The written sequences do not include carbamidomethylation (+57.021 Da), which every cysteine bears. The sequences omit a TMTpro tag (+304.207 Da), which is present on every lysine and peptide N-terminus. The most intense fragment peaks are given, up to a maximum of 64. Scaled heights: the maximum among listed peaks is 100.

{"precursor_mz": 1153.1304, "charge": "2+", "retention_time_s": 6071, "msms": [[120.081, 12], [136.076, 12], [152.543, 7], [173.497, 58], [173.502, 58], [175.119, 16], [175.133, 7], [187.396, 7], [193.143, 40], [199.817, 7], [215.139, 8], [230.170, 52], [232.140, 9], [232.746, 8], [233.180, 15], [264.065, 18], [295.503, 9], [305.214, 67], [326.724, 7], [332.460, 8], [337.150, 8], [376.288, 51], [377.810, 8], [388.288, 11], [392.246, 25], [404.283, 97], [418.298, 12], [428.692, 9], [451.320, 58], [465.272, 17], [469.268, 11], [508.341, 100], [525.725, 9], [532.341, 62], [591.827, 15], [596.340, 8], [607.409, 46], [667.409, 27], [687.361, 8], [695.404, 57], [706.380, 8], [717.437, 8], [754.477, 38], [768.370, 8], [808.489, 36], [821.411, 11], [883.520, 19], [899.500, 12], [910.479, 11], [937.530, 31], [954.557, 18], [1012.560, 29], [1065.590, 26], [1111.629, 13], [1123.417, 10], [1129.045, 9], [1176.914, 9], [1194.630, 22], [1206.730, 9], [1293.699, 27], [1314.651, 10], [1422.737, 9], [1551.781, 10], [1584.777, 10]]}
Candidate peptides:
#1 VQYLEQEVEEFVGK, probability 0.99
Formula: C93[13C]14H167N19[15N]4O32; Monoisotopic mass: 2304.2499 Da; Error: -1.6 ppm; Share of listed intensity explained: 58%; Cleavages seen: 13 of 13; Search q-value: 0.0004; Taxon: Rattus norvegicus; Observed mass: 2304.246 Da; Residues whose order the peaks leave open: none
Assigned peaks:
- immonium F, 120.08
- immonium Y, 136.08
- tag ion, 305.21
- a1, 376.29
- b1, 404.28
- y1, 451.32
- y2, 508.34
- b2, 532.34
- y3, 607.41
- a3, 667.41
- b3, 695.40
- y4, 754.48
- b4, 808.49
- y5, 883.52
- b5, 937.53
- y6, 1012.56
- b6, 1065.59
- y7, 1111.63
- b7, 1194.63
- b8, 1293.70
- b9, 1422.74
- b10, 1551.78

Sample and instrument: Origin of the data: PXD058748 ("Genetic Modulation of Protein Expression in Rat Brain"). The sample comes from Rattus norvegicus. Experimental condition: material: whole brain. The proteins had been digested by trypsin. Peptides were fragmented with HCD and the spectra were recorded on Orbitrap Fusion.